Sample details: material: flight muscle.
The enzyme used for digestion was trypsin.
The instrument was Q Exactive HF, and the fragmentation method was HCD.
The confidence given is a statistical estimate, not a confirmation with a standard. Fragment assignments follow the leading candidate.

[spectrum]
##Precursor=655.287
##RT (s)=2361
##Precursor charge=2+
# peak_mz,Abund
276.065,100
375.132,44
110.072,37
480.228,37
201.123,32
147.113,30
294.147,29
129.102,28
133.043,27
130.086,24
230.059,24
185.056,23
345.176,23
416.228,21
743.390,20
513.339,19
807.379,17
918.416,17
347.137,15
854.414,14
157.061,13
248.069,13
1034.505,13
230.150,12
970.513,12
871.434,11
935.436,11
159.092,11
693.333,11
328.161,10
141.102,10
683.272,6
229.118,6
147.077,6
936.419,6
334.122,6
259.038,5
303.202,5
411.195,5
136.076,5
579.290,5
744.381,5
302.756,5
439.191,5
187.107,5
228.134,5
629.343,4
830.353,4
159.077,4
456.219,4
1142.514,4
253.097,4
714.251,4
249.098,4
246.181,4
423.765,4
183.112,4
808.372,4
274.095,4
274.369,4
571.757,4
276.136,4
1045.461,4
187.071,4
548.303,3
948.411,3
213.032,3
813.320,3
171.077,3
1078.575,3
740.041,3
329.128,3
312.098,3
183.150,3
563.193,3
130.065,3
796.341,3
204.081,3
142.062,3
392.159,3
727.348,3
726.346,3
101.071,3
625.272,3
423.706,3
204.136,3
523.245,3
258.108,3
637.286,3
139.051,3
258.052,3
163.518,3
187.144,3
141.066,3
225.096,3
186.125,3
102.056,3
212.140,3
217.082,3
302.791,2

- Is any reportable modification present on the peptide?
  Yes. Present: carbamidomethylation on C1 and oxidation on M9.

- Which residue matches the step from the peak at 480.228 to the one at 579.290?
  Subtraction gives 99.062, which matches the residue mass of valine (V) (99.068).

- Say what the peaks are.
  101.071: immonium Q, 129.102: y1-H2O, 130.086: y1-NH3, 133.043: a1, 147.113: y1, 159.092: immonium W, 228.134: VQ internal, 230.150: y2-CH4SO, 248.069: a2, 258.052: b2-H2O, 276.065: b2, 276.136: y2-H2O, 294.147: y2, 328.161: NNV internal, 334.122: WM(ox) internal, 347.137: a3, 375.132: b3, 416.228: y3-CH4SO, 456.219: VQNN internal, 480.228: y3, 579.290: y4, 629.343: y5-CH4SO, 693.333: y5, 714.251: b6-NH3, 807.379: y6, 813.320: b7-NH3, 830.353: b7, 871.434: y7-CH4SO, 918.416: y7-NH3, 935.436: y7, 970.513: y8-CH4SO, 1034.505: y8

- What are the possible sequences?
    C(cam)DVQNNVWM(ox)K 99%

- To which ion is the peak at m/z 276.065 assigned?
  At m/z 276.065: b2, corresponding to the first 2 residues (CD), charge 1+.